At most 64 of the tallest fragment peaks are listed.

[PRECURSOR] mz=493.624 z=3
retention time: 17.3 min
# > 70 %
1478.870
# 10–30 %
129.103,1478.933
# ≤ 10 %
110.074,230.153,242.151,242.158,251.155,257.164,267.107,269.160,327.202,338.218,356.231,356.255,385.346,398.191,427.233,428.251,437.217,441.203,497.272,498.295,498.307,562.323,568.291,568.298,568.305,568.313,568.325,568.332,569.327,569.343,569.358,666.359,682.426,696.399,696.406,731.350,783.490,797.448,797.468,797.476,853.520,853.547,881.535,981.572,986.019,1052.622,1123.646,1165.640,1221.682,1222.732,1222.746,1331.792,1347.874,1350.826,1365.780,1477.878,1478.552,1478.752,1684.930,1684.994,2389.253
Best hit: GAKVAAALTKAVEHL
Posterior probability: 0.99
Mods: none; Intensity explained: 58%; Cleavages seen: 11 of 14; Taxon: Bos taurus; Observed mass: 1477.850 Da; Order taken from the database: G1-A2, V12-E13, H14-L15
Labelled peaks: 110.074 -> H immonium; 242.151 -> VAA internal; 257.164 -> b3; 269.160 -> y2; 327.202 -> AAAL internal; 338.218 -> b4-18; 356.231 -> b4; 428.251 -> KAVE internal; 437.217 -> AVEH internal; 497.272 -> y4; 498.307 -> b6; 562.323 -> y11^2; 568.305 -> y5; 569.343 -> b7; 682.426 -> b8; 696.406 -> y6; 797.448 -> y7; 981.572 -> y9; 1052.622 -> y10; 1123.646 -> y11; 1222.732 -> y12; 1350.826 -> y13; 1478.870 -> precursor

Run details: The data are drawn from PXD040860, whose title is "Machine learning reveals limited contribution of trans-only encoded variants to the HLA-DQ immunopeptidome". The sample derives from Homo sapiens. The sample: run type: fraction series; strain: IHW09090; material: HLA-homozygous B lymphoblastoid cells; medium: RPMI with 15% fetal bovine serum and sodium pyruvate; extract: HLA-DQ-bound peptides (SPVL3 antibody affinity eluate); fraction: RP-HPLC fraction 23. There was no protease digestion in this experiment. Spectra were acquired on TripleTOF 5600.